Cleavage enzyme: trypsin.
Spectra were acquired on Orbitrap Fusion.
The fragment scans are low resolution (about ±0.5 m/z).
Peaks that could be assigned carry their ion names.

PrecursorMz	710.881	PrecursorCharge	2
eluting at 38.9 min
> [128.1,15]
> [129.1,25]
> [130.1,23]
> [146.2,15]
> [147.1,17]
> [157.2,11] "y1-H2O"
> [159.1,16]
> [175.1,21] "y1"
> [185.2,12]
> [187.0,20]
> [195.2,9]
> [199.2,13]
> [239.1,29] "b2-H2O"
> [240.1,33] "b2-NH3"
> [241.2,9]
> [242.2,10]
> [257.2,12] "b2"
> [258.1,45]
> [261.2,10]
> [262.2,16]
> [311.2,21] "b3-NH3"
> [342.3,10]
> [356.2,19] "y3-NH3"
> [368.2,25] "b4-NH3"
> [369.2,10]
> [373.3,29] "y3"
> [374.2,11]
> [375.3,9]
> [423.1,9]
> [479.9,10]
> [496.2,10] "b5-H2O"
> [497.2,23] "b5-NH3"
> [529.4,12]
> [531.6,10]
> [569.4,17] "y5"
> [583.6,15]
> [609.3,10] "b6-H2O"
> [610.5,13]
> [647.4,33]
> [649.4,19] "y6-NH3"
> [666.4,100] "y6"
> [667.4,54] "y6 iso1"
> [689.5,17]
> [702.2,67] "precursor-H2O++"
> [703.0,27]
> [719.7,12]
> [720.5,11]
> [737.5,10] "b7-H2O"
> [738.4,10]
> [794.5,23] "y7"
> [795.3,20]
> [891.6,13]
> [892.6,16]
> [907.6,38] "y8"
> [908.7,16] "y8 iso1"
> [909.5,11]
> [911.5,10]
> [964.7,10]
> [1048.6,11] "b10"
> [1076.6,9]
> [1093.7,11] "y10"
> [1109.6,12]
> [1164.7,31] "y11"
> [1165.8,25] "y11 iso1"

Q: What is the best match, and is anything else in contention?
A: QQAGELQPPVPTR (99%)

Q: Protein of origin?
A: Linear gramicidin synthetase subunit D (mps2, Q3L891), residues 2502 to 2514.

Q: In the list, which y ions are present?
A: y1, y3, y5, y6, y7, y8, y10 and y11.

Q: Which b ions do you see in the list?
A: b2 and b10.